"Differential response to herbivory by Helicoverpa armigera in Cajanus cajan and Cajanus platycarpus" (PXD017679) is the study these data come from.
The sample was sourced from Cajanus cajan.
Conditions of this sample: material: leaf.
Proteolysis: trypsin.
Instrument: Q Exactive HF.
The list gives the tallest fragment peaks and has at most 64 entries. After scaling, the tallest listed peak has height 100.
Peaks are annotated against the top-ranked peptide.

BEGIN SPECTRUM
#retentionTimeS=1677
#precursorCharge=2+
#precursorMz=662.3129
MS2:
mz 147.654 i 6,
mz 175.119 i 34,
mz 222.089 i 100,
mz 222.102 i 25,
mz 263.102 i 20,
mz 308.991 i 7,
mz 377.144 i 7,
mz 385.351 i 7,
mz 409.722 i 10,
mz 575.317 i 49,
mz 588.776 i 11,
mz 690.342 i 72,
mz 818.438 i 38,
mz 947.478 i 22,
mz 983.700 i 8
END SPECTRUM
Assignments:
  175.119 y1+ +R
  575.317 y5+
  690.342 y6+ +D
  818.438 y7+ +K
  409.722 y7++
  947.478 y8+ +E
  588.776 y10++ +DN
  263.102 b2+ +FD
  377.144 b3+ +N
Proposed peptide: FDNEKDSEAIR (99%)
Modified residues: none | Molecular formula: C55H86N16O22 | Calculated mass: 1322.6103 Da | Precursor mass error: +0.7 ppm | Share of listed intensity explained: 63% | Bond coverage: 7 of 10 | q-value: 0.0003 | Order not shown by the fragments: S7-I10